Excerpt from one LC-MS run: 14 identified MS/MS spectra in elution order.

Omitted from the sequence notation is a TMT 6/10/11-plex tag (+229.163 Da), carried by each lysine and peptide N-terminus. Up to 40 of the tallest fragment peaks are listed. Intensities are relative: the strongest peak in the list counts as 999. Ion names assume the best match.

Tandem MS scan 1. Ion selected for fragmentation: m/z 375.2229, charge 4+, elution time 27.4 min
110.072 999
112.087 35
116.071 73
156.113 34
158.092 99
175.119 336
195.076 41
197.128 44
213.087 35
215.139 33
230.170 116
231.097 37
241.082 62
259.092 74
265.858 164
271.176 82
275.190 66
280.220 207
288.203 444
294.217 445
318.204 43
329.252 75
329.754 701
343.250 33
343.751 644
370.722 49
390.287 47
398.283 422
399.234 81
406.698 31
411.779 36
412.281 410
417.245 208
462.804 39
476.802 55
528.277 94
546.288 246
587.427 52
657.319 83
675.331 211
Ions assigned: 175.12 (y1 +R), 288.20 (y2 +I), 417.25 (y3 +E), 546.29 (y4 +E), 675.33 (y5 +E), 406.70 (y6++ +H), 587.43 (b1 +K), 294.22 (b1++), 343.75 (b2++ +V), 412.28 (b3++ +H), 275.19 (b3+++), 476.80 (b4++ +E), 318.20 (b4+++), 158.09 (y1-NH3), 271.18 (y2-NH3), 399.23 (y3-H2O), 528.28 (y4-H2O), 657.32 (y5-H2O), 370.72 (parent-H2O++++), 231.10 (internal-EE-CO), 241.08 (internal-EE-H2O), 259.09 (internal-EE), 110.07 (immonium H), 112.09 (immonium R-NH3), 230.17 (cleaved tag)
Proposed sequence: KVHEEEIR (prob. 99%)

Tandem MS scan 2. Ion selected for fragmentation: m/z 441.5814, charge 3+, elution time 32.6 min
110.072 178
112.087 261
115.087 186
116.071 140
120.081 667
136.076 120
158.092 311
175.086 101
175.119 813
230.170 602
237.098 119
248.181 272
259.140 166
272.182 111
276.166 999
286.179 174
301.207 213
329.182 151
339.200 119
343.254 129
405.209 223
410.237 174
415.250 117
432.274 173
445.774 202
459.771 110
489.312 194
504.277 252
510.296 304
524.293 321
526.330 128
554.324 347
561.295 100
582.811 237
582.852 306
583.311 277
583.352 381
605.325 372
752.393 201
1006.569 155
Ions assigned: 175.12 (y1 +R), 276.17 (y2 +T), 405.21 (y3 +E), 504.28 (y4 +V), 605.33 (y5 +T), 752.39 (y6 +F), 301.21 (b1 +A), 415.25 (b2 +N), 286.18 (b3++ +R), 410.24 (b5++ +FT), 459.77 (b6++ +V), 524.29 (b7++ +E), 158.09 (y1-NH3), 259.14 (y2-NH3), 554.32 (b3-NH3), 112.09 (immonium R-NH3), 120.08 (immonium F), 230.17 (cleaved tag)
Proposed sequence: ANRFTVETR (prob. 99%)

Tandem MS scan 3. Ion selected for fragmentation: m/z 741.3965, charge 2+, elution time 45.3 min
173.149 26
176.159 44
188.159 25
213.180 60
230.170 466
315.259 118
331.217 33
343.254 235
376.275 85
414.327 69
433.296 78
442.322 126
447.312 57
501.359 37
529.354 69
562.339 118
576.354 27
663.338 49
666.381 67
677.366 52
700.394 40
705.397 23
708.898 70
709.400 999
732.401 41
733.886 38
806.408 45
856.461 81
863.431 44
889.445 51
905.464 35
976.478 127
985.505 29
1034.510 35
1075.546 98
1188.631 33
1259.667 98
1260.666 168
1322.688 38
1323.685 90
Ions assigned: 376.28 (y1 +K), 433.30 (y2 +G), 562.34 (y3 +E), 677.37 (y4 +D), 806.41 (y5 +E), 343.25 (b1 +L), 442.32 (b2 +V), 529.35 (b3 +S), 889.45 (y6-CH4SO), 976.48 (y7-CH4SO), 1075.55 (y8-CH4SO), 856.46 (b6-CH4SO), 985.51 (b7-CH4SO), 315.26 (a1), 414.33 (a2), 501.36 (a3), 709.40 (parent-CH4SO++), 230.17 (cleaved tag)
Proposed sequence: LVSM(ox)EDEGK (prob. 99%)

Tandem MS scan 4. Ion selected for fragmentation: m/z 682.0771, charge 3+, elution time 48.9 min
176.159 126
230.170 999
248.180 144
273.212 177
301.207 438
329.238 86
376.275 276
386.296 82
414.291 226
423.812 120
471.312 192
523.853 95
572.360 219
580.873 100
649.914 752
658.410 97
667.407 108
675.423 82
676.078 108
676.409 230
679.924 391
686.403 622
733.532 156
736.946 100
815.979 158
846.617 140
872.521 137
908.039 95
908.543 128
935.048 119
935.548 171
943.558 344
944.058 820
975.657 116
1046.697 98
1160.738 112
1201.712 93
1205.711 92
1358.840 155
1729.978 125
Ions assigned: 376.28 (y1 +K), 733.53 (y2 +K), 846.62 (y3 +I), 423.81 (y3++), 975.66 (y4 +E), 1046.70 (y5 +A), 523.85 (y5++), 1160.74 (y6 +N), 580.87 (y6++), 1358.84 (y8 +PT), 679.92 (y8++), 736.95 (y9++ +N), 815.98 (y11++ +GT), 872.52 (y12++ +L), 301.21 (b1 +A), 414.29 (b2 +L), 471.31 (b3 +G), 572.36 (b4 +T), 686.40 (b5 +N), 273.21 (a1), 386.30 (a2), 658.41 (a5), 676.08 (parent-H2O+++), 676.41 (parent-NH3+++), 230.17 (cleaved tag)
Proposed sequence: ALGTNPTNAEIKK (prob. 99%)

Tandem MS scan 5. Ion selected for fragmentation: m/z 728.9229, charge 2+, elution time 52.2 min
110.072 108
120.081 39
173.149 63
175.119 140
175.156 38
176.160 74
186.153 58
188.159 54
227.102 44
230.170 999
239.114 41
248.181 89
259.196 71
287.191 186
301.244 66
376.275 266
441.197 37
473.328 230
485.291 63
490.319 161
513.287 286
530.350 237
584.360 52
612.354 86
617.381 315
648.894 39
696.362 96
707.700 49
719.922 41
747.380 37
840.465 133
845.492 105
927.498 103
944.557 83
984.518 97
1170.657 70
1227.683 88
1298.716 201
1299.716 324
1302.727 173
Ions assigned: 376.28 (y1 +K), 473.33 (y2 +P), 530.35 (y3 +G), 617.38 (y4 +S), 845.49 (y6 +DI), 944.56 (y7 +V), 1170.66 (y9 +PE), 287.19 (b1 +G), 513.29 (b3 +PE), 612.35 (b4 +V), 840.47 (b6 +DI), 927.50 (b7 +S), 984.52 (b8 +G), 259.20 (a1), 485.29 (a3), 584.36 (a4), 719.92 (parent-H2O++), 227.10 (internal-PE), 441.20 (internal-PEVD), 230.17 (cleaved tag)
Proposed sequence: GPEVDISGPK (prob. 99%)

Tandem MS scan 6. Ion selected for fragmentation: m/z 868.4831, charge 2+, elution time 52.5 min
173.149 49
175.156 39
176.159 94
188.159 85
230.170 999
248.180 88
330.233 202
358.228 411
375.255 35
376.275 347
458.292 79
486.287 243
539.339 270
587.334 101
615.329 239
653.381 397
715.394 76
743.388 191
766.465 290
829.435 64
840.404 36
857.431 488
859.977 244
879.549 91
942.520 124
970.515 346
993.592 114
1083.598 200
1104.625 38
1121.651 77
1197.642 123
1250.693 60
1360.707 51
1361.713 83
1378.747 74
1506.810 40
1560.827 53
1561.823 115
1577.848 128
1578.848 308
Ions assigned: 376.28 (y1 +K), 539.34 (y2 +Y), 653.38 (y3 +N), 766.47 (y4 +I), 879.55 (y5 +I), 993.59 (y6 +N), 1121.65 (y7 +Q), 1250.69 (y8 +E), 1378.75 (y9 +Q), 358.23 (b1 +Q), 486.29 (b2 +Q), 615.33 (b3 +E), 743.39 (b4 +Q), 857.43 (b5 +N), 970.52 (b6 +I), 1083.60 (b7 +I), 1197.64 (b8 +N), 1360.71 (b9 +Y), 1104.63 (y7-NH3), 1361.71 (y9-NH3), 840.40 (b5-NH3), 330.23 (a1), 458.29 (a2), 587.33 (a3), 715.39 (a4), 829.44 (a5), 942.52 (a6), 859.98 (parent-NH3++), 230.17 (cleaved tag)
Proposed sequence: QQEQNIINYK (prob. 99%)

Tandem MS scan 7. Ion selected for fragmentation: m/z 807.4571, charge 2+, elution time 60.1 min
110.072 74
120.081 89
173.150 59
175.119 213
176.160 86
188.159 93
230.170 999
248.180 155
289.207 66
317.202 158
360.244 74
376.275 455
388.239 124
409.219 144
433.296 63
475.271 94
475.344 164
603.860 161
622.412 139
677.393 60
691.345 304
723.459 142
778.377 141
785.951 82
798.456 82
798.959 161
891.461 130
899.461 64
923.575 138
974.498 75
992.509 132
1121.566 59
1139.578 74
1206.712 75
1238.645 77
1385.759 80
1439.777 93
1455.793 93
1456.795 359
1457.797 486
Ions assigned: 376.28 (y1 +K), 475.34 (y2 +V), 622.41 (y3 +F), 723.46 (y4 +T), 923.58 (y6 +SL), 317.20 (b1 +S), 388.24 (b2 +A), 475.27 (b3 +S), 691.35 (b5 +TD), 778.38 (b6 +S), 891.46 (b7 +L), 992.51 (b8 +T), 1139.58 (b9 +F), 1238.65 (b10 +V), 974.50 (b8-H2O), 1121.57 (b9-H2O), 289.21 (a1), 360.24 (a2), 798.46 (parent-H2O++), 120.08 (immonium F), 230.17 (cleaved tag)
Proposed sequence: SASTDSLTFVK (prob. 99%)

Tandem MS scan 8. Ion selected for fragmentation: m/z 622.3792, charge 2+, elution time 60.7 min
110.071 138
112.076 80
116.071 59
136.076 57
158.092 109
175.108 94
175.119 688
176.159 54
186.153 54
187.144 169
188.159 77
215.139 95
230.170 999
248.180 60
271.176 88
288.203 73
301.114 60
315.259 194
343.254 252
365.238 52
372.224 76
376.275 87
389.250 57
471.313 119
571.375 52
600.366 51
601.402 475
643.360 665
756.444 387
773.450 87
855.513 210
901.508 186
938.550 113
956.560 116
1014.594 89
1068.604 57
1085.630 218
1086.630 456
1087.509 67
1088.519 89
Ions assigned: 175.12 (y1 +R), 288.20 (y2 +I), 389.25 (y3 +T), 601.40 (y5 +LV), 773.45 (y7 +GD), 901.51 (y8 +Q), 343.25 (b1 +L), 471.31 (b2 +Q), 643.36 (b4 +GD), 756.44 (b5 +L), 855.51 (b6 +V), 956.56 (b7 +T), 158.09 (y1-NH3), 271.18 (y2-NH3), 372.22 (y3-NH3), 938.55 (b7-H2O), 315.26 (a1), 187.14 (internal-TI-CO), 215.14 (internal-TI), 301.11 (internal-QGD), 230.17 (cleaved tag)
Proposed sequence: LQGDLVTIR (prob. 99%)

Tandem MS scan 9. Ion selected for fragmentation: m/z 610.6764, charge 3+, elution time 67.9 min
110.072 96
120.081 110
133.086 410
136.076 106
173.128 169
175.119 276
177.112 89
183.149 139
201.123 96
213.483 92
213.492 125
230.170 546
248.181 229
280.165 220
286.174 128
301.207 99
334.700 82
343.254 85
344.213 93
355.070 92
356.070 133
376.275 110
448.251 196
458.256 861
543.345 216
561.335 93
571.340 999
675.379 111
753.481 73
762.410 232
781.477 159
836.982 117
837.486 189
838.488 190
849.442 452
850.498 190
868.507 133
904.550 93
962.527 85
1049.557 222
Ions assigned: 175.12 (y1 +R), 448.25 (y4 +SVS), 561.34 (y5 +I), 675.38 (y6 +N), 762.41 (y7 +S), 849.44 (y8 +S), 962.53 (y9 +I), 1049.56 (y10 +S), 344.21 (b1 +N), 458.26 (b2 +N), 571.34 (b3 +L), 781.48 (b5 +PI), 868.51 (b6 +S), 850.50 (b6-H2O), 543.35 (a3), 753.48 (a5), 173.13 (internal-IS-CO), 201.12 (internal-IS), 230.17 (cleaved tag)
Proposed sequence: NNLPISISSNISVSR (prob. 99%)

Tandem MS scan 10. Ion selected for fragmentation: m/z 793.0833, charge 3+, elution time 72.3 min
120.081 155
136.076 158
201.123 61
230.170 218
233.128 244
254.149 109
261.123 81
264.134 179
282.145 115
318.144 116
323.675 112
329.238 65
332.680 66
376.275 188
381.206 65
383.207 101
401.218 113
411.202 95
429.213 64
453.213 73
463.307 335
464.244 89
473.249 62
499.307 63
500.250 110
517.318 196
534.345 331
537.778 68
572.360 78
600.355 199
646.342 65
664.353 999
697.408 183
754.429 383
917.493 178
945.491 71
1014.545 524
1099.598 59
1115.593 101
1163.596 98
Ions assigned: 376.28 (y1 +K), 463.31 (y2 +S), 534.35 (y3 +A), 697.41 (y4 +Y), 754.43 (y5 +G), 917.49 (y6 +Y), 1014.55 (y7 +P), 1115.59 (y8 +T), 329.24 (b1 +V), 517.32 (b3 +ST), 664.35 (b4 +M(ox)), 945.49 (b7 +PPS), 1163.60 (b9 +FA), 499.31 (b3-H2O), 600.36 (b4-CH4SO), 646.34 (b4-H2O), 1099.60 (b9-CH4SO), 201.12 (internal-VT), 233.13 (internal-PY-CO), 261.12 (internal-PY), 264.13 (internal-PPS-H2O), 282.15 (internal-PPS), 318.14 (internal-PYG), 429.21 (internal-PPSF), 500.25 (internal-PPSFA), 120.08 (immonium F), 136.08 (immonium Y), 230.17 (cleaved tag)
Proposed sequence: VSTM(ox)PPSFAVTPYGYASK (prob. 99%)

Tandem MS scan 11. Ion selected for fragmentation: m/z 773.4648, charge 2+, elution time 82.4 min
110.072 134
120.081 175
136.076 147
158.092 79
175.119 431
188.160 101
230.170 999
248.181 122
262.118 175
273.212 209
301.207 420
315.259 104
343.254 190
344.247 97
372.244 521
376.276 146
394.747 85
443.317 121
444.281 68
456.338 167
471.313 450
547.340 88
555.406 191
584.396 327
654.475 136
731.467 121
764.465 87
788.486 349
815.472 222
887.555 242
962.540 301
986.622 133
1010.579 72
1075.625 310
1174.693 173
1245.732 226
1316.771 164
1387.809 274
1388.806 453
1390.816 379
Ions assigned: 175.12 (y1 +R), 815.47 (y8), 962.54 (y9 +F), 1075.63 (y10 +L), 1174.69 (y11 +V), 1245.73 (y12 +A), 301.21 (b1 +A), 372.24 (b2 +A), 471.31 (b3 +V), 584.40 (b4 +L), 731.47 (b5 +F), 788.49 (b6 +G), 887.56 (b7 +V), 986.62 (b8 +V), 158.09 (y1-NH3), 273.21 (a1), 344.25 (a2), 443.32 (a3), 764.47 (parent-H2O++), 120.08 (immonium F), 230.17 (cleaved tag)
Proposed sequence: AAVLFGVVNTVAR (prob. 99%)

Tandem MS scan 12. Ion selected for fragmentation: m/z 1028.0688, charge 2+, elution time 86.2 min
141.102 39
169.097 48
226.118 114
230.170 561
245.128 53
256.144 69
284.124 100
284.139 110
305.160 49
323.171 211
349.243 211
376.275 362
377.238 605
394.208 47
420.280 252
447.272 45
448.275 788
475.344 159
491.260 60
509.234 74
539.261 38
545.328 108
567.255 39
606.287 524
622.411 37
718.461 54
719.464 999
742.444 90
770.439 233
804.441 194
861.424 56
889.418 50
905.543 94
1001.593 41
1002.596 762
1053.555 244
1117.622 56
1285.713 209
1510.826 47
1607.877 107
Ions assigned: 376.28 (y1 +K), 475.34 (y2 +V), 622.41 (y3 +F), 719.46 (y4 +P), 905.54 (y5 +W), 1002.60 (y6 +P), 1117.62 (y7 +D), 1285.71 (y9 +PA), 1510.83 (y11 +PQ), 1607.88 (y12 +P), 804.44 (y12++), 377.24 (b1 +F), 448.28 (b2 +A), 545.33 (b3 +P), 770.44 (b5 +PQ), 1053.56 (b8 +PAD), 349.24 (a1), 420.28 (a2), 742.44 (a5), 141.10 (internal-AP-CO), 169.10 (internal-AP), 226.12 (internal-PQ), 245.13 (internal-PF), 256.14 (internal-PW-CO), 284.12 (internal-PAD), 284.14 (internal-PW), 323.17 (internal-PPQ), 394.21 (internal-APPQ), 491.26 (internal-PPQPA), 509.23 (internal-PQPAD), 567.26 (internal-PADPW), 606.29 (internal-PPQPAD), 230.17 (cleaved tag)
Proposed sequence: FAPPQPADPWPFVK (prob. 99%)

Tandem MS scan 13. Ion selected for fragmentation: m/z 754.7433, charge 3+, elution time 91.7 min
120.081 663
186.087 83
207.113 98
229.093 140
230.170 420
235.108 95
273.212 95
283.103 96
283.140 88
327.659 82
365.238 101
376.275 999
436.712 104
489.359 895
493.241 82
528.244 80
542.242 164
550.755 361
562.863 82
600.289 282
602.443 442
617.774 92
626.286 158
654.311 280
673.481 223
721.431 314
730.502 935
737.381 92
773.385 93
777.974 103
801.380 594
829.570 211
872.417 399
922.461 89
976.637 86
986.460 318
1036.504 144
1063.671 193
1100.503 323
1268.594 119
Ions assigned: 376.28 (y1 +K), 489.36 (y2 +L), 602.44 (y3 +L), 673.48 (y4 +A), 730.50 (y5 +G), 829.57 (y6 +V), 976.64 (y7 +F), 1063.67 (y8 +S), 654.31 (b4), 801.38 (b5 +F), 872.42 (b6 +A), 986.46 (b7 +N), 1100.50 (b8 +N), 737.38 (b5-CH4SO), 922.46 (b7-CH4SO), 1036.50 (b8-CH4SO), 1268.59 (b10-H2O), 365.24 (a1), 773.39 (a5), 186.09 (internal-AN), 207.11 (internal-SF-CO), 229.09 (internal-NN), 235.11 (internal-SF), 120.08 (immonium F), 230.17 (cleaved tag)
Proposed sequence: YM(ox)GGFANNVSFVGALLK (prob. 99%)

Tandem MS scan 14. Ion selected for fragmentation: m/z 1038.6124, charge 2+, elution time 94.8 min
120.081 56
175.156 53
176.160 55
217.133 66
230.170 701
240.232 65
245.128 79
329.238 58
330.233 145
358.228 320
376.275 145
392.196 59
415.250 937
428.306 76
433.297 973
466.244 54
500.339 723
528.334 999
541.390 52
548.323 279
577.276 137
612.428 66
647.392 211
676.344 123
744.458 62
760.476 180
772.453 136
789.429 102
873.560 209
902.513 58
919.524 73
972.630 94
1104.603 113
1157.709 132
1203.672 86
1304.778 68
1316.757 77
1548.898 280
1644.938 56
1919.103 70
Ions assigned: 376.28 (y1 +K), 433.30 (y2 +G), 548.32 (y3 +D), 647.39 (y4 +V), 760.48 (y5 +L), 873.56 (y6 +L), 972.63 (y7 +V), 1157.71 (y9 +GQ), 1304.78 (y10 +F), 1548.90 (y12 +PF), 358.23 (b1 +Q), 415.25 (b2 +G), 528.33 (b3 +I), 772.45 (b5 +PF), 919.52 (b6 +F), 1104.60 (b8 +GQ), 1203.67 (b9 +V), 1316.76 (b10 +L), 330.23 (a1), 500.34 (a3), 744.46 (a5), 217.13 (internal-PF-CO), 245.13 (internal-PF), 392.20 (internal-PFF), 577.28 (internal-PFFGQ), 676.34 (internal-PFFGQV), 120.08 (immonium F), 230.17 (cleaved tag)
Proposed sequence: QGIPFFGQVLLVDGK (prob. 99%)

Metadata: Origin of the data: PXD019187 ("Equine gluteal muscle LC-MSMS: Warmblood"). The analysed material came from Equus caballus. The sample: strain: Warmblood; material: gluteus medius muscle; mixed groups: myofibrillar myopathy and control horses in one TMT10 set; extract: RIPA buffer protein extract, tryptic peptides. The protease here was trypsin. Measurements were performed with Q Exactive HF as the instrument.